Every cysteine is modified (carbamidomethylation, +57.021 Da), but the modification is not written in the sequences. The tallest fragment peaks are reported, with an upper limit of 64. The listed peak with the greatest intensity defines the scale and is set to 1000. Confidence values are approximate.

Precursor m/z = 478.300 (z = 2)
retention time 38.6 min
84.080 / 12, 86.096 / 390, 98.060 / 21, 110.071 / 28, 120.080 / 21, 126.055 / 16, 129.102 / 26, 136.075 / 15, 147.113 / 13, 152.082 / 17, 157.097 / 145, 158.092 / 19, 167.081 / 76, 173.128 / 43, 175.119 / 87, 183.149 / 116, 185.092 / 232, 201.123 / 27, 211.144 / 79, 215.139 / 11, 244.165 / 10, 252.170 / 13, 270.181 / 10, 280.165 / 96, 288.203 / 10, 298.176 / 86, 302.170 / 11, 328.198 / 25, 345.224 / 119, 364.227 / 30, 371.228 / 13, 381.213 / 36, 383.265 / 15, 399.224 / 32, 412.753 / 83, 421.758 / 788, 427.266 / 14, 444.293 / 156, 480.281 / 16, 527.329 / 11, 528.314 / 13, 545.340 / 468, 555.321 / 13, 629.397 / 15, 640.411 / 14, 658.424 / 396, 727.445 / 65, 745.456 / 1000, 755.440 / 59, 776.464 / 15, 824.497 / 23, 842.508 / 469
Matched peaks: y1 +R (175.119), y2 +L (288.203), y3 +G (345.224), y4 +V (444.293), y5 +T (545.340), y6 +L (658.424), y7 +S (745.456), y8 +P (842.508), y8^2 (421.758), b2 +IP (211.144), b3 +S (298.176), y1-NH3 (158.092), y3-NH3 (328.198), y4-NH3 (427.266), y5-H2O (527.329), y5-NH3 (528.314), y6-H2O (640.411), y7-H2O (727.445), y7-H2O^2 (364.227), y8-H2O (824.497), y8-H2O^2 (412.753), b3-H2O (280.165), a2 (183.149), a3 (270.181), internal-VG-CO (129.102), internal-VG (157.097), internal-PS-H2O (167.081), internal-SL-CO (173.128), internal-PS (185.092), internal-SL (201.123), internal-LT (215.139), internal-SLT (302.170), internal-LTVG (371.228), internal-PSLT (399.224), L/I immonium (86.096)
Putative peptide: IPSLTVGLR (confident, 99%)
Mods: none; Theoretical neutral mass: 954.5862 Da; Share of listed intensity explained: 94%; Cleavages seen: 8 of 8; Observed mass: 954.585 Da; Specificity: one end was not made by the enzyme; Residues whose order the peaks leave open: none

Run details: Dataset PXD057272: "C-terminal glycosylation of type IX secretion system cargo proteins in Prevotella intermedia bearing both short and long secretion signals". Species sampled: Prevotella intermedia ATCC 25611 = DSM 20706. Sample details: strain: ATCC 25611; medium: brain-heart infusion and tryptic soy broth with hemin, vitamin K and cysteine; time: 24 h growth. Proteins were subjected to digestion with trypsin. The data come from Orbitrap Fusion Lumos.